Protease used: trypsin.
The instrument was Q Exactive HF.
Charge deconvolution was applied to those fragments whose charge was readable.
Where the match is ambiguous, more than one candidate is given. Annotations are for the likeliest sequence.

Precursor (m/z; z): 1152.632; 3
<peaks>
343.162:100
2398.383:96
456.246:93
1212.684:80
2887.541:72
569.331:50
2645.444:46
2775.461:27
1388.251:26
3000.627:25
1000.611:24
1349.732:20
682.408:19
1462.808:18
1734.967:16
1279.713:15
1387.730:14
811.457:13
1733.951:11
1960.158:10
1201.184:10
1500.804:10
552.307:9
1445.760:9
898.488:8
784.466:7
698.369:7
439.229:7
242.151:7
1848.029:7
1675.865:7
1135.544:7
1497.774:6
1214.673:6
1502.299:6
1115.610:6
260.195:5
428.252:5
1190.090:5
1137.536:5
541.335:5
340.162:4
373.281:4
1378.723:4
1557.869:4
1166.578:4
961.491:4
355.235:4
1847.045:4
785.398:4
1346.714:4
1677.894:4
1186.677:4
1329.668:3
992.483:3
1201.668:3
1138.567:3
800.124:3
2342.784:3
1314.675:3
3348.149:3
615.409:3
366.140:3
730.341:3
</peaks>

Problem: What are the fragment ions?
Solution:
| m/z | ion |
|---|---|
| 260.20 | y2 +LK |
| 373.28 | y3 +L |
| 615.41 | y5 +EL |
| 1000.61 | y9 |
| 1115.61 | y10 +N(deam) |
| 1212.68 | y11 +P |
| 1349.73 | y12 +H |
| 1462.81 | y13 +L |
| 1733.95 | y16 +GTI |
| 1847.05 | y17 +L |
| 1960.16 | y18 +I |
| 2398.38 | y22 |
| 1279.71 | y23 2+ +C(cam) |
| 2645.44 | y24 +S |
| 1387.73 | y25 2+ +E |
| 2887.54 | y26 +L |
| 3000.63 | y27 +I |
| 1500.80 | y27 2+ |
| 343.16 | b3 +DVQ |
| 456.25 | b4 +I |
| 569.33 | b5 +I |
| 682.41 | b6 +L |
| 811.46 | b7 +E |
| 898.49 | b8 +S |
| 1557.87 | y14-H2O |
| 1378.72 | y25-H2O 2+ |
| 552.31 | b5-NH3 |
| 1138.57 | b10-NH3 |
| 428.25 | a4 |
| 541.34 | a5 |
| 242.15 | int. QI |
| 340.16 | int. PNQ |
| 355.24 | int. QII |
| 439.23 | int. PNQV |
| 1734.97 | y16 isotope |

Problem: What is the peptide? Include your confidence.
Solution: DVQIILESC(cam)PNQVILGTILHPN(deam)GNITELLLK
Est. probability: 95%

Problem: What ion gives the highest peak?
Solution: m/z 343.162 corresponds to b3, i.e. the first 3 residues (DVQ), charge 1+.

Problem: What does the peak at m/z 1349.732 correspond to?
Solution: m/z 1349.732 is y12: the last 12 residues (HPNGNITELLLK), charge 1+.